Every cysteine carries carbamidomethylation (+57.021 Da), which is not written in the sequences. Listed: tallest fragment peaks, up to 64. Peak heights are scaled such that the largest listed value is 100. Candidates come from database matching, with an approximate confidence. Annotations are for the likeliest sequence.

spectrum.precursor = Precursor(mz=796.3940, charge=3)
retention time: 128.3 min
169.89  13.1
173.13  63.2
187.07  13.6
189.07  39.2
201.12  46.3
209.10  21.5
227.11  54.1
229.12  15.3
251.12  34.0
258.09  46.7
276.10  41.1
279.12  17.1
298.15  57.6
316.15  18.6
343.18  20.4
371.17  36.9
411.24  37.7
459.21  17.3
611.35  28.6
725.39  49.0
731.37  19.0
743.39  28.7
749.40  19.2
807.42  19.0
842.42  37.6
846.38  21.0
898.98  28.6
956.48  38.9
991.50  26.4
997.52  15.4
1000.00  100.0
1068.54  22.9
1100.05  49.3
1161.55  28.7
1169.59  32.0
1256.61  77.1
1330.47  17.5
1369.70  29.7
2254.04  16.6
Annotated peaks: 227.11: y2 +HA, 298.15: y3 +A, 411.24: y4 +I, 611.35: y6 +SL, 725.39: y7 +N, 1068.54: y10 +DDL, 1169.59: y11 +T, 1256.61: y12 +S, 1369.70: y13 +L, 749.40: y14++ +K, 842.42: y16++ +AD, 898.98: y17++ +L, 956.48: y18++ +D, 1000.00: y19++ +S, 1100.05: y21++ +SI, 189.07: b2 +GM, 276.10: b3 +S, 209.10: y2-H2O, 991.50: y19-NH3++, 258.09: b3-H2O, 371.17: b4-H2O, 173.13: int SI-CO, 187.07: int AD, 201.12: int SI, 229.12: int DL, 316.15: int ISD
Peptide matches:
- GMSISDLADKLSTDDLNSLIAHA (near certain)
Modified residues: none
Formula: C100H167N27O38S
Calculated mass: 2386.1686 Da
Precursor mass error: -3.5 ppm
Explained intensity: 79%
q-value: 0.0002
Organism: Cricetulus griseus
Peptide ends: one end was not made by the enzyme
Residues whose order the peaks leave open: G1-M2, A8-D9, D14-L16, S18-L19, H22-A23

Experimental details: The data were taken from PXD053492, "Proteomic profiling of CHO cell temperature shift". Sample origin: Cricetulus griseus. Sample details: strain: CHO-K1 (monoclonal antibody producing); material: cells; medium: SFM-II; treatment: 37 °C (no shift). Proteins were digested with trypsin. The instrument was Orbitrap Eclipse, and the fragmentation method was HCD.